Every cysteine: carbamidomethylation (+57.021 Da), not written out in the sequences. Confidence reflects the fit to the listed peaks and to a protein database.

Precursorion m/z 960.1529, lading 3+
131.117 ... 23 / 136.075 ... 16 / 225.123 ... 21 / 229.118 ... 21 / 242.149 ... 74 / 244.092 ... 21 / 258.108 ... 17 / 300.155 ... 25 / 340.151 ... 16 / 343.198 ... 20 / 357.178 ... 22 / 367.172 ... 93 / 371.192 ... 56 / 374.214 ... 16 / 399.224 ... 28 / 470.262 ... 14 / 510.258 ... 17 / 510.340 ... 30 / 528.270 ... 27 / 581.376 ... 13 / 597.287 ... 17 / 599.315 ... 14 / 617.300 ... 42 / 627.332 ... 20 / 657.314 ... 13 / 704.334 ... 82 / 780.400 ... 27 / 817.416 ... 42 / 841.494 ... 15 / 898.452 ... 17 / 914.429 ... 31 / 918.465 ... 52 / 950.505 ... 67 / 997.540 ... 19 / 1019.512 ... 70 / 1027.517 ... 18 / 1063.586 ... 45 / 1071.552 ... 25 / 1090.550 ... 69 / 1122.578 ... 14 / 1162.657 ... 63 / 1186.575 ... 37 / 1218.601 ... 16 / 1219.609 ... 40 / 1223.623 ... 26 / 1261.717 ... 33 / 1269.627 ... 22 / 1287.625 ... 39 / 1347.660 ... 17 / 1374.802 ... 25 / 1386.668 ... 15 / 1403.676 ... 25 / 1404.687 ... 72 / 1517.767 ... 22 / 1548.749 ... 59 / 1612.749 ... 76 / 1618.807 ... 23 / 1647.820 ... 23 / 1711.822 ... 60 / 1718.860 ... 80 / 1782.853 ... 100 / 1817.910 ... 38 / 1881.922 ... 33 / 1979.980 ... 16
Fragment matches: y4 (510.34); y5 +A (581.38); y7 +M[Oxidation]L (841.49); y9 +DD (1071.55); y10 +D (1186.58); y11 +T (1287.63); y14 +N[Ammonia-loss]DL (1612.75); y15 +V (1711.82); y16 +A (1782.85); y17 +V (1881.92); b2 +IQ (242.15); b3 +E (371.19); b4 +V (470.26); b8 (898.45); y10-CH4SO (1122.58); y11-CH4SO (1223.62); y14-CH4SO (1548.75); y15-CH4SO (1647.82); y16-CH4SO (1718.86); b2-NH3 (225.12); a3 (343.20); internal-EGL (300.16); internal-QEV (357.18); internal-VEGL (399.22)
Ranking: {"IQEVEGLEVVAVN[Ammonia-loss]DLTDDDM[Oxidation]LAHLLK": "70%"}
Observed mass: 2877.437 Da

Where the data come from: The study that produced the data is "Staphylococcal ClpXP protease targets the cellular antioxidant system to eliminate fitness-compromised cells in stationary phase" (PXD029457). Source organism: Staphylococcus aureus. 100 µg protein reduced (DTT), alkylated (iodoacetamide), trypsin digested, C18 cleaned; 500 ng on 50 cm PepMap C18 nanoLC, 155 min gradient; Orbitrap Fusion Lumos DDA, HCD, MS1 120k, MS2 30k. Peptides were produced with trypsin as the protease. The experiment used Orbitrap Fusion Lumos as its mass spectrometer.